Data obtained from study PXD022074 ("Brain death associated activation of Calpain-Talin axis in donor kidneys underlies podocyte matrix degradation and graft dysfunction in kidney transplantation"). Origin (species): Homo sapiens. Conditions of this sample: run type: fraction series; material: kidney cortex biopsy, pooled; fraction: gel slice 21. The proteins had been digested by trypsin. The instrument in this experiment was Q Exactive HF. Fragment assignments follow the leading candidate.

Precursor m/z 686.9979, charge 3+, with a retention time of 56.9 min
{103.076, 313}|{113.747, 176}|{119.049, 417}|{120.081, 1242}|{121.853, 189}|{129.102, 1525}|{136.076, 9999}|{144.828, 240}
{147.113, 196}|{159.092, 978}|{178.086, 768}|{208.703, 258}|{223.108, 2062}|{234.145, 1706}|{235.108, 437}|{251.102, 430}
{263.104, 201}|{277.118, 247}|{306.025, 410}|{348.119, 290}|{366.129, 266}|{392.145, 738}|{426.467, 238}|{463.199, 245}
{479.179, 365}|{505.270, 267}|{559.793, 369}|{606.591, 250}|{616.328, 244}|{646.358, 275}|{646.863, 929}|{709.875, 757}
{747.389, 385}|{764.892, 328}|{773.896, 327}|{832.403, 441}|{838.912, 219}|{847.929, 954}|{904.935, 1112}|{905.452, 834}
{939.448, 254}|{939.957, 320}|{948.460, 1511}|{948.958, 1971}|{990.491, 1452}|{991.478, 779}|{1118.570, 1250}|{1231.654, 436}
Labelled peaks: [(147.113, "y1 +K"), (234.145, "y2 +S"), (505.270, "y4 +RD"), (747.389, "y6 +LE"), (990.491, "y8 +NE"), (1118.570, "y9 +K"), (559.793, "y9²⁺"), (1231.654, "y10 +L"), (616.328, "y10²⁺"), (773.896, "y12²⁺ +EW"), (904.935, "y14²⁺ +DF"), (948.460, "y15²⁺ +S"), (251.102, "b2 +YS"), (366.129, "b3 +D"), (129.102, "y1-H2O"), (764.892, "y12-H2O²⁺"), (838.912, "y13-NH3²⁺"), (939.448, "y15-H2O²⁺"), (939.957, "y15-NH3²⁺"), (348.119, "b3-H2O"), (223.108, "a2"), (235.108, "internal DF-CO"), (263.104, "internal DF"), (277.118, "internal FE"), (392.145, "internal DFE"), (463.199, "internal FEW"), (479.179, "internal SDFE"), (120.081, "immonium F"), (136.076, "immonium Y"), (159.092, "immonium W"), (948.958, "y15²⁺+i")]
Leading candidate: YSDFEWLKNELERDSK (prob. 0.99)
Mods: none; Elemental formula: C92H135N23O31; Calculated monoisotopic mass: 2057.9694 Da; Matched intensity: 79%; Protein match: Sorting nexin-12 (SNX12, Q9UMY4)